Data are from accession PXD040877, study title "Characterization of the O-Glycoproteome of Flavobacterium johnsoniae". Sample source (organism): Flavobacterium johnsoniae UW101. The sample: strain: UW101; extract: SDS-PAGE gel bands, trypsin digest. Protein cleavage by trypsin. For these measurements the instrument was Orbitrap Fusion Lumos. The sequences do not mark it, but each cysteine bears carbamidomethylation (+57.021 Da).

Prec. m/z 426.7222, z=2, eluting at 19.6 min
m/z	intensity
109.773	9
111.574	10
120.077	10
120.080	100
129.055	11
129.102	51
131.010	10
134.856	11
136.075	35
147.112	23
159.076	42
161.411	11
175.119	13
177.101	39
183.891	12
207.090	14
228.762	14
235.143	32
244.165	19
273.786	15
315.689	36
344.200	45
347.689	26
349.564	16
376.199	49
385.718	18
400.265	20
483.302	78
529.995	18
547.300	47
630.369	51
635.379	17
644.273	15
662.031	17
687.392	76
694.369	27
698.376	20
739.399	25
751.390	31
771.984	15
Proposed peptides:
1. TGFM(+15.99)RPK (confidence 99%)
Modified residues: oxidation on M4; Molecular formula: C37H61N11O10S; Monoisotopic mass: 851.4324 Da; Precursor mass error: -2.9 ppm; Share of listed intensity explained: 64%; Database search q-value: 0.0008; Source protein: Glycoside hydrolase family 92 (Fjoh_2358, A5FHD9); Protein positions: 544-550; Species: Flavobacterium johnsoniae
Annotated peaks:
109.773	9	n/a
111.574	10	n/a
120.077	10	n/a
120.080	100	imm. F
129.055	11	n/a
129.102	51	y1-H2O
131.010	10	n/a
134.856	11	n/a
136.075	35	n/a
147.112	23	y1
159.076	42	b2
161.411	11	n/a
175.119	13	n/a
177.101	39	n/a
183.891	12	n/a
207.090	14	n/a
228.762	14	n/a
235.143	32	n/a
244.165	19	y2
273.786	15	n/a
315.689	36	y5-CH4SO^2
344.200	45	y6-CH4SO^2
347.689	26	y5^2
349.564	16	n/a
376.199	49	y6^2
385.718	18	n/a
400.265	20	y3
483.302	78	y4-CH4SO
529.995	18	n/a
547.300	47	y4
630.369	51	y5-CH4SO
635.379	17	n/a
644.273	15	n/a
662.031	17	n/a
687.392	76	y6-CH4SO
694.369	27	y5
698.376	20	n/a
739.399	25	n/a
751.390	31	y6
771.984	15	n/a